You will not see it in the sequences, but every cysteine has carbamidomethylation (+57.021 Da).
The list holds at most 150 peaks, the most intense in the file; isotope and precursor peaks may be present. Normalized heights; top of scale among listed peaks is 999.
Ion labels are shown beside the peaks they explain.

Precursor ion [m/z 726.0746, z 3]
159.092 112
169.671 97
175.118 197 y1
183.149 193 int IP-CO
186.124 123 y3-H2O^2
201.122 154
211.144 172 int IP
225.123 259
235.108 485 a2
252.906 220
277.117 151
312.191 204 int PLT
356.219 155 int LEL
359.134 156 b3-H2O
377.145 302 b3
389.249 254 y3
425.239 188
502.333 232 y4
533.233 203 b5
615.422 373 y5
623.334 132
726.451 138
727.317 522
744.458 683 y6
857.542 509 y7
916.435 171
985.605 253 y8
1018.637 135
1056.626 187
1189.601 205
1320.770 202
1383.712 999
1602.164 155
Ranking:
1. DFNVGIPLTYAQLELLTLR - 99%
Monoisotopic mass: 2175.1940 Da; Matched intensity: 53%; Cleavages seen: 9 of 18; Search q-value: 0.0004; Observed mass: 2175.202 Da

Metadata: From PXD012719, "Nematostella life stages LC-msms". The origin of the sample is Nematostella vectensis. Proteins were proteolysed with trypsin. MS instrument: Q Exactive. Peaks come from MaxQuant's processed lists, in which most multiply charged fragments are given as 1+.